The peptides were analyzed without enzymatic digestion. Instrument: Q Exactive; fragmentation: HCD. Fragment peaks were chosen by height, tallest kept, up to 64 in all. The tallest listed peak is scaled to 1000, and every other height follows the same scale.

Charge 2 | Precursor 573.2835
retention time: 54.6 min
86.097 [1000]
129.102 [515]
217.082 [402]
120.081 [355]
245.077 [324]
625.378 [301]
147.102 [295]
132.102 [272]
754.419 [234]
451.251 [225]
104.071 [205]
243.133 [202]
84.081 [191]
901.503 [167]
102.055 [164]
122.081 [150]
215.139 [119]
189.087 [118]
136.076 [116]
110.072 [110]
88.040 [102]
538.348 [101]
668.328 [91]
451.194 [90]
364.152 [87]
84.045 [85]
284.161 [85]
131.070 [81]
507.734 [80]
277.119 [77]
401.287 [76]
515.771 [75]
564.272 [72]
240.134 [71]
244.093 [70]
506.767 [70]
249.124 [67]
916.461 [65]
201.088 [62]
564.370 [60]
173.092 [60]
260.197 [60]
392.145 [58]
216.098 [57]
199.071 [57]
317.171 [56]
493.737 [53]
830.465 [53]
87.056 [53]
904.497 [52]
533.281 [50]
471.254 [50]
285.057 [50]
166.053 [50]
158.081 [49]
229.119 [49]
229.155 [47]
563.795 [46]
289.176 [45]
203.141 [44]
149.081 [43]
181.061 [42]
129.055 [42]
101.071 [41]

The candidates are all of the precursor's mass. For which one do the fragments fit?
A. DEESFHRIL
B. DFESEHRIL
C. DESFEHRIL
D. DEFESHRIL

D; DEFESHRIL.

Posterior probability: 0.99
Peak annotations:
E-H2O immonium 84.045
L/I immonium 86.097
a1+ 88.040
E immonium 102.055
H immonium 110.072
F immonium 120.081
y1+ 132.102
a2+ 217.082
b2+ 245.077
internal-EF-CO 249.124
internal-EF 277.119
a3+ 364.152
b3+ 392.145
y3+ 401.287
b7++ 451.194
y7++ 451.251
y8-H2O++ 506.767
b8++ 507.734
y8++ 515.771
y4+ 538.348
precursor-H2O++ 564.272
y5+ 625.378
y6+ 754.419